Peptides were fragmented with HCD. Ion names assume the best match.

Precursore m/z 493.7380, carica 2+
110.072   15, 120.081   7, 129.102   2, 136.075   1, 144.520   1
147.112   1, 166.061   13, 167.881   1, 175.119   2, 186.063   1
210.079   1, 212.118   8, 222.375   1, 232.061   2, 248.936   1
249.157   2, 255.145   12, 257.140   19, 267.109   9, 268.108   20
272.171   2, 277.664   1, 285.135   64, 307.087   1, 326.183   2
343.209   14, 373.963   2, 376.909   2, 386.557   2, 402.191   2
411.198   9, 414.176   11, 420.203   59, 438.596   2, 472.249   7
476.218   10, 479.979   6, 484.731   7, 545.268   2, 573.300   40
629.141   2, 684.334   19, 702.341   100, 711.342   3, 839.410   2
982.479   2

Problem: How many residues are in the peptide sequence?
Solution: It has 8 residues.

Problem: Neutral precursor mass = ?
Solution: Neutral mass: 985.461 Da; formula: (m/z − 1.00728) × 2.

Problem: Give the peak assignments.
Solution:
  175.119 y1 +R
  272.171 y2 +P
  343.209 y3 +A
  472.249 y4 +E
  573.300 y5 +T
  702.341 y6 +E
  420.203 y7²⁺ +H
  285.135 b2 +FH
  414.176 b3 +E
  255.145 y2-NH3
  326.183 y3-NH3
  684.334 y6-H2O
  411.198 y7-H2O²⁺
  257.140 a2
  484.731 precursor-H2O²⁺
  267.109 internal HE
  110.072 Imm-H
  120.081 Imm-F

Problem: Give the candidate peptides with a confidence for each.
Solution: FHETEAPR
P(correct): 99%
Other contenders: -

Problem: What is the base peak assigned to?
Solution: The signal at m/z 702.341 is annotated y6: the last 6 residues (ETEAPR), charge 1+.

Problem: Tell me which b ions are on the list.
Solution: b2 and b3.